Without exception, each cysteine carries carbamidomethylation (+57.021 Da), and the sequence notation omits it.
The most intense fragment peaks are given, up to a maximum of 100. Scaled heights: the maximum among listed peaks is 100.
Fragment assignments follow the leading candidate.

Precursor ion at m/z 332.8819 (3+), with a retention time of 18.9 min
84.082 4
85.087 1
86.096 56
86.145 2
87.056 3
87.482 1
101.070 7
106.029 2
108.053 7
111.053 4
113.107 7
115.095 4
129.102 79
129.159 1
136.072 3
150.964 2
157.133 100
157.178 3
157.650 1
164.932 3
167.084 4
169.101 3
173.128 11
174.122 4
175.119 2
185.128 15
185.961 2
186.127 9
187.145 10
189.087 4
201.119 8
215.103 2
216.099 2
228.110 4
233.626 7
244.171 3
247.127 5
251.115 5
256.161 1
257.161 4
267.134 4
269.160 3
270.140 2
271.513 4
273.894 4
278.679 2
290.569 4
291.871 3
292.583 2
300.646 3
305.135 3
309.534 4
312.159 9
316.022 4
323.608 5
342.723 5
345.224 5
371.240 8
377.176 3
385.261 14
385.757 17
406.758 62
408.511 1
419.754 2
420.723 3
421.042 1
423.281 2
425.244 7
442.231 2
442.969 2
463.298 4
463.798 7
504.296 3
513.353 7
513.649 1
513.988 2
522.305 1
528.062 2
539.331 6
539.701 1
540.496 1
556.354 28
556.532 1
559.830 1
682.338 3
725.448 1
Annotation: 175.119 y1 | 556.354 y4 | 278.679 y4 2+ | 342.723 y5 2+ | 371.240 y6 2+ | 406.758 y7 2+ | 463.298 y8 2+ | 185.128 b2 | 256.161 b3 | 539.331 y4-NH3 | 157.133 a2 | 257.161 int AGK | 84.082 immonium K-NH3 | 86.096 immonium L/I
First choice: AIAGKPLK[Carbamyl]R [highly likely]
Mods: carbamylation on K8
Elemental formula: C44H81N15O11
Backbone bonds with an ion: 6 of 8
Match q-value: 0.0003
From protein: NAD(P)/FAD-dependent oxidoreductase (ndh, I3R533)
Measured neutral mass: 995.624 Da
Order not shown by the fragments: P6-K8

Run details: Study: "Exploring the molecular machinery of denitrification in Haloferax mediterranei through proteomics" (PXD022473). The sample derives from Haloferax mediterranei ATCC 33500. Sample details: strain: R-4 (ATCC 33500); material: membrane fraction (detergent micelles); genotype: wild type; treatment: anaerobic with 50 mM nitrate (denitrifying); time: 6 days anaerobic incubation; medium: 20% salt water with 0.5% yeast extract; extract: Triton X-100 solubilised membrane proteins; method: reversed-phase peptide LC, positive ESI QTOF, Auto MS/MS. The digestion used trypsin. Fragmentation technique: CID.